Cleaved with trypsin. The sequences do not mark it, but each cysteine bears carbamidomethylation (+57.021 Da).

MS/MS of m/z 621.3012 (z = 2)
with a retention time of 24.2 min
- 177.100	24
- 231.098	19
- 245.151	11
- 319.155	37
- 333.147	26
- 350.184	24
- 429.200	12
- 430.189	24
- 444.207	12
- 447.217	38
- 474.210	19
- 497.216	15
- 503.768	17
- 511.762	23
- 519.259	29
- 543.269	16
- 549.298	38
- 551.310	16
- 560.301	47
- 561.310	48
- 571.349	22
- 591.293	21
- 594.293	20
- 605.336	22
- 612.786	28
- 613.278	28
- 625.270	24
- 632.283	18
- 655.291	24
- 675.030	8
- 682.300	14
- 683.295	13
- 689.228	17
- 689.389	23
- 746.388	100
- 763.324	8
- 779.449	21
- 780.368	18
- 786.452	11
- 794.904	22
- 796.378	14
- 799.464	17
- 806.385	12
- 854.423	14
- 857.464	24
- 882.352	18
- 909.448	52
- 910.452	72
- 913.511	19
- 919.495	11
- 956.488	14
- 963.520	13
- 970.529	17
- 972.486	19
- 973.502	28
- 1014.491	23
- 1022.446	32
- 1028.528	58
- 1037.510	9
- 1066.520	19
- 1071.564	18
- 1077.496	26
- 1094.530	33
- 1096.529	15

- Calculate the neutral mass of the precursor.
  In daltons, 1240.588, from (m/z − 1.00728) × 2.

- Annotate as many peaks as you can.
  177.100 -> a_2; 319.155 -> y_3; 430.189 -> y_4-17; 447.217 -> y_4; 519.259 -> y_8(2+); 543.269 -> y_5-17; 560.301 -> y_5; 591.293 -> internal-QYWI; 612.786 -> p-17(2+); 682.300 -> b_5; 746.388 -> y_6; 909.448 -> y_7; 1037.510 -> y_8; 1077.496 -> b_9-18; 1094.530 -> y_9

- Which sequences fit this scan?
  FGQYWIQDGK
Match confidence: 0.99
Competing matches: n/a

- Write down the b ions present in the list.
  b5.